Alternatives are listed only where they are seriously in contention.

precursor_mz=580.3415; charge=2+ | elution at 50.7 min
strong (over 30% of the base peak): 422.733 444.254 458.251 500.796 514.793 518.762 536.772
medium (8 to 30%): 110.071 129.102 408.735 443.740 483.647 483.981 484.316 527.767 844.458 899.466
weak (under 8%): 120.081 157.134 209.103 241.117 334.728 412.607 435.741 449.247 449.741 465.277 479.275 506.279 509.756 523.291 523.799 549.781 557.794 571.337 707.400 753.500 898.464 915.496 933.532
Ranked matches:
1) RQKFFHAIL (probable, 90%)
Modifications: none
Chemical formula: C56H86N16O11
Mass error: +1.9 ppm
Matched intensity: 42%
Bond coverage: 4 of 8
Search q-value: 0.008
Source protein: Phosphatidylcholine translocator ABCB4 (ABCB4, P21439)
Protein positions: 150-158
Taxon: Homo sapiens
Neutral mass: 1158.668 Da
Order not shown by the fragments: R1-F5
Identified fragments: 110.071 imm(H) | 120.081 imm(F) | 209.103 internal HA | 422.733 b6++ | 449.247 b7-H2O++ | 449.741 b7-NH3++ | 458.251 b7++ | 506.279 b8-NH3++ | 514.793 b8++ | 571.337 parent-H2O++ | 707.400 b5 | 844.458 b6 | 898.464 b7-NH3 | 915.496 b7

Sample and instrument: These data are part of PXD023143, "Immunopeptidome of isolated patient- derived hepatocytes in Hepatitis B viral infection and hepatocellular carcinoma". The sample was sourced from Homo sapiens. Conditions of this sample: extract: HLA-I bound peptides (immunoprecipitation). These are peptides measured without any protease digest. How were the spectra acquired? On Orbitrap Fusion Lumos, using HCD.